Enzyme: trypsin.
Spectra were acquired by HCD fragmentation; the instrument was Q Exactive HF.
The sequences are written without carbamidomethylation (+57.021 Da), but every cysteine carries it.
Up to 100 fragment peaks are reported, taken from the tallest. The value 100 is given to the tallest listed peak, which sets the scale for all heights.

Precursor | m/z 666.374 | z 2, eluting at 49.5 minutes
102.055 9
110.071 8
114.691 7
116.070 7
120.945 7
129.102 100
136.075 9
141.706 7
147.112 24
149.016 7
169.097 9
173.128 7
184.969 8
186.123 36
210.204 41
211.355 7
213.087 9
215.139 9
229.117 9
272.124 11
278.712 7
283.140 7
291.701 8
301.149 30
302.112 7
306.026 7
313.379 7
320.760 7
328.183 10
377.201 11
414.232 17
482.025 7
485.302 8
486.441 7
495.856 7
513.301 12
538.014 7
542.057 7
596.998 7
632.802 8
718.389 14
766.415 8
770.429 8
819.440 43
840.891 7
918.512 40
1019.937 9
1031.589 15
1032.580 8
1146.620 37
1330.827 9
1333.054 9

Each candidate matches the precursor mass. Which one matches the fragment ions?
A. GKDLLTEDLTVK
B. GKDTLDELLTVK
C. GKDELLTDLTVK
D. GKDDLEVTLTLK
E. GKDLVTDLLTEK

E, sequence GKDLVTDLLTEK. The b and y ion matches total 7 for A, 5 for B, 5 for C, 5 for D and 11 for E.

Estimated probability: 0.99
Identified fragments: 129.10 is y1-18, 819.44 is y7, 918.51 is y8, 1146.62 is y10, 186.12 is b2, 301.15 is b3, 147.11 is y1, 414.23 is b4, 1031.59 is y9, 718.39 is y6, 513.30 is b5, 377.20 is y3, 328.18 is internal DLV, 215.14 is internal LT, 169.10 is b2-17, 229.12 is internal DL, 102.06 is Imm-E, 485.30 is a5, 283.14 is b3-18